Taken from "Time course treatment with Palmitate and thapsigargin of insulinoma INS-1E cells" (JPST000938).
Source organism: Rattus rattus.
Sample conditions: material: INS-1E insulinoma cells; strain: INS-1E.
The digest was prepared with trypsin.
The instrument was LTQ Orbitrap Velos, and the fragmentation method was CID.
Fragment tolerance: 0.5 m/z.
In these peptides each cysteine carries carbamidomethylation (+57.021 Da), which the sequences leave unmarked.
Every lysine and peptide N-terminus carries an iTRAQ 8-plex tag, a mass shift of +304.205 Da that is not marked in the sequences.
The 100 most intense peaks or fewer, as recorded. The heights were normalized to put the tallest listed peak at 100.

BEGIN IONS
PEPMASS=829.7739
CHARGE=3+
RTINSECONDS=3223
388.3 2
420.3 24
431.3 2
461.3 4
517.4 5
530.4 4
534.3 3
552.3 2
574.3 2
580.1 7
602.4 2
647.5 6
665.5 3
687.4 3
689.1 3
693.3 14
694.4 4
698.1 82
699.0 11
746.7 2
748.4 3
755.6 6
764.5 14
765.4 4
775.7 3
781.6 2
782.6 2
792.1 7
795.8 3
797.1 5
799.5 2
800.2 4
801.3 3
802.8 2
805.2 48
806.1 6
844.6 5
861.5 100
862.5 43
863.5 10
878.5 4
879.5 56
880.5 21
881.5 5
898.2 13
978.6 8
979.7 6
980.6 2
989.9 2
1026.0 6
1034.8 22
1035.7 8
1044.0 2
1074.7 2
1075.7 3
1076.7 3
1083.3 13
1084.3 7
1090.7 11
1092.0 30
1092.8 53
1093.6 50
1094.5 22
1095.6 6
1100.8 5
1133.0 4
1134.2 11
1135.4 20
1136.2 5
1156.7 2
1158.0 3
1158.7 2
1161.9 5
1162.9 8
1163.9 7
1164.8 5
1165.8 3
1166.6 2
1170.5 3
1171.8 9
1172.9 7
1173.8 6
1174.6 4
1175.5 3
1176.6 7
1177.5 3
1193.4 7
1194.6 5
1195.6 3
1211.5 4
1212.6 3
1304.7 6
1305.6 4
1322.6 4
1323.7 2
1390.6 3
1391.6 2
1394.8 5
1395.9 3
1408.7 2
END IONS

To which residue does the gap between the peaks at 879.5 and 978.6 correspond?
With a residue mass of 99.1, valine (V) matches the gap of 99.1.

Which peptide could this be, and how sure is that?
DCLADVDTKPAYQNLR, 99%

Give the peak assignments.
420.3 = b1, 530.4 = y4, 552.3 = a2, 647.5 = y8^2+, 693.3 = y5 or b3, 698.1 = y9^2+, 755.6 = y10^2+, 764.5 = y6 or b4, 805.2 = y11^2+, 861.5 = y7, 879.5 = b5, 880.5 = b5 isotope, 898.2 = y13^2+ or b11^2+, 978.6 = b6, 1034.8 = y15^2+ or b13-18^2+, 1092.0 = b14-18^2+ or b14-17^2+, 1394.8 = y9, 1395.9 = y9 isotope

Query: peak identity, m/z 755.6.
The signal at m/z 755.6 is annotated y10^2+: the last 10 residues (DTKPAYQNLR), charge 2+.

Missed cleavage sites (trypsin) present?
None present.